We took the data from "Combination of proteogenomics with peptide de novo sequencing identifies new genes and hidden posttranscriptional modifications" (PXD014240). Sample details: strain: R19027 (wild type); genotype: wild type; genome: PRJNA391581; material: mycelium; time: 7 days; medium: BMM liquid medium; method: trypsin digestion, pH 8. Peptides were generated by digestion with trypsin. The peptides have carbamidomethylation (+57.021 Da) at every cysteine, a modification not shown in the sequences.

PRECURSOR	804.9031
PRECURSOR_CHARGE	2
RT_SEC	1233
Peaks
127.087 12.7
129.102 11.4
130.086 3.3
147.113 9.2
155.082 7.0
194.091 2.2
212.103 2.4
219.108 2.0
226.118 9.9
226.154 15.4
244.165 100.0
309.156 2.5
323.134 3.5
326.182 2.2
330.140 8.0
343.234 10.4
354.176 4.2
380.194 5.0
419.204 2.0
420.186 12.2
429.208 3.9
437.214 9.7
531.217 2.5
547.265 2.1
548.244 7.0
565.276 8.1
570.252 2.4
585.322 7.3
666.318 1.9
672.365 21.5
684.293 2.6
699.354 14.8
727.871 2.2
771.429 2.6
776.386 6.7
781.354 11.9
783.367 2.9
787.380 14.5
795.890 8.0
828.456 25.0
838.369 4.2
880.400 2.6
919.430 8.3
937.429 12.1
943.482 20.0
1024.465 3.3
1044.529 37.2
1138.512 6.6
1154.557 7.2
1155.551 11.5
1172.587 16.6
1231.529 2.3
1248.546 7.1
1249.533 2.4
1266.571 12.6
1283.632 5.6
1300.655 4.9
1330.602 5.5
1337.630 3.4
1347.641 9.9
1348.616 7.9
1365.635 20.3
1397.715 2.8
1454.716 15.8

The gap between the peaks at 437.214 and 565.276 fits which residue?
The match is glutamine (Q): gap 128.062, residue mass 128.059.

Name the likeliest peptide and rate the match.
GPGPQQTDGVSGGQVPK, very strong

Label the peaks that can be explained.
a2 at 127.09; y1-H2O at 129.10; y1-NH3 at 130.09; y1 at 147.11; b2 at 155.08; b3-H2O at 194.09; b3 at 212.10; int PQ at 226.12; y2-H2O at 226.15; y2 at 244.17; b4 at 309.16; int SGGQ at 330.14; y3 at 343.23; int PQQ at 354.18; int PGPQ at 380.19; b5-H2O at 419.20; b5-NH3 at 420.19; b5 at 437.21; b6-H2O at 547.27; b6-NH3 at 548.24; b6 at 565.28; int PQQTD at 570.25; b7 at 666.32; y7 at 672.37; y14^2+ at 699.35; y15^2+ at 727.87; y8 at 771.43; y16^2+ at 776.39; b8 at 781.35; p-H2O^2+ at 795.89; y9 at 828.46; b9 at 838.37; b10-H2O at 919.43; b10 at 937.43; y10 at 943.48; b11 at 1024.47; y11 at 1044.53; b13 at 1138.51; y12-NH3 at 1155.55; y12 at 1172.59; b14-H2O at 1248.55; b14-NH3 at 1249.53; b14 at 1266.57; y13-NH3 at 1283.63; y13 at 1300.66; b15-H2O at 1347.64; b15-NH3 at 1348.62; b15 at 1365.64; y14 at 1397.72; y15 at 1454.72

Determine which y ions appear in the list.
y1, y2, y3, y7, y8, y9, y10, y11, y12, y13, y14, y15 and y16.

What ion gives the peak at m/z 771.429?
m/z 771.429 is assigned as y8, that is, the last 8 residues (VSGGQVPK), charge 1+.